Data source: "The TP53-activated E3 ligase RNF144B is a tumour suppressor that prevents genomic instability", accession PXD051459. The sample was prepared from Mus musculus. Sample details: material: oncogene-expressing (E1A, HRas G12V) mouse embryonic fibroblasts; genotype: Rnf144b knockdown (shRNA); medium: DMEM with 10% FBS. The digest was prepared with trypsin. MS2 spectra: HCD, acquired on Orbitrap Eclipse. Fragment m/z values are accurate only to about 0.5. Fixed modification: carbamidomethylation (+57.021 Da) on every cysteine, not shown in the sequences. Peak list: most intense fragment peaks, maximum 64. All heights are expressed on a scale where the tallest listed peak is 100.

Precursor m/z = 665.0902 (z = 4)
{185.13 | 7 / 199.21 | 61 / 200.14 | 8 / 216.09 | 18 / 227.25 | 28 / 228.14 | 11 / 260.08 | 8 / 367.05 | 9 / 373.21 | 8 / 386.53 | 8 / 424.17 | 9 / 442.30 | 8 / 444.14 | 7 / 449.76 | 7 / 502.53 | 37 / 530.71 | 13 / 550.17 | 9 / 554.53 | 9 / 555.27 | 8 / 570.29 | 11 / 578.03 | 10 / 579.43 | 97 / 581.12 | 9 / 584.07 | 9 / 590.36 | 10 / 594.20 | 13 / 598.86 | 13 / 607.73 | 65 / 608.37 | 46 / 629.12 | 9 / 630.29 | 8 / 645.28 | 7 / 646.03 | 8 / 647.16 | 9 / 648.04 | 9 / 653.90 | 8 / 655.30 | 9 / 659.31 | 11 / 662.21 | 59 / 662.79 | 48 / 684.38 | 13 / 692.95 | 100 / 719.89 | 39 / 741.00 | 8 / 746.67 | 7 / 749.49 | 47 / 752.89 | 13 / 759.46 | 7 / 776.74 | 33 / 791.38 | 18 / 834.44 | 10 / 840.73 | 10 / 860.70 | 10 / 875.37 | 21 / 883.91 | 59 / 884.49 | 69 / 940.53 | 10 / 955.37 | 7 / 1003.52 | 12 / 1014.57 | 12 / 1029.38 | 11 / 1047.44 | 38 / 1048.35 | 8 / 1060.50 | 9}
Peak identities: 260.08 is y2 +LK, 373.21 is y3 +L, 791.38 is y7, 1003.52 is y9 +PN[Deamidated], 502.53 is y9²⁺, 1060.50 is y10 +G, 607.73 is y12²⁺ +GP, 692.95 is y14²⁺ +GL, 749.49 is y15²⁺ +L, 834.44 is y17²⁺ +GL, 1014.57 is y21²⁺, 752.89 is y23³⁺ +PM, 1047.44 is b12, 1029.38 is b12-H2O, 659.31 is a8, 579.43 is y11²⁺ or y5-H2O, 1048.35 is b12+i
Leading candidate: AVGSSPMGSSEGLLGLGPGPN[Deamidated]GHSHLLK
Posterior probability: 95%
Theoretical neutral mass: 2656.3279 Da
Error: +1.4 ppm
Matched intensity: 38%
Cleavages seen: 12 of 27